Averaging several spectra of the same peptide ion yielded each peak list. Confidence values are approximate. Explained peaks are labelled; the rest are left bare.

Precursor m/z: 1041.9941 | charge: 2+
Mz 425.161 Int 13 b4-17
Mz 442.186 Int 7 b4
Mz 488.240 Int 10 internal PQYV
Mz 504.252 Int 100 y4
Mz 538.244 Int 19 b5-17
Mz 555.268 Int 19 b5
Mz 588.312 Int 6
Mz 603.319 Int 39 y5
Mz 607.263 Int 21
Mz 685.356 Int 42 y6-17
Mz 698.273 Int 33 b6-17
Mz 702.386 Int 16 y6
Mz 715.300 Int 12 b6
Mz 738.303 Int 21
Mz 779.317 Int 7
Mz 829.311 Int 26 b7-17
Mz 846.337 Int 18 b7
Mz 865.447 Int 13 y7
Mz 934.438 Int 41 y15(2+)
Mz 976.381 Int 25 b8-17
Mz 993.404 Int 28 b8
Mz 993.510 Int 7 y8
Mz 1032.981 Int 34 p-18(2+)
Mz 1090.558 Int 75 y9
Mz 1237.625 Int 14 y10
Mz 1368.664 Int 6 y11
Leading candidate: QSPELC(cam)MFPQYVVPTMR [0.99]
Chemical formula: C92H143N23O26S3
Monoisotopic mass: 2081.9737 Da
Bonds covered: 11 of 16

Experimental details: The specimen is from Zea mays. The fragments were produced by CID.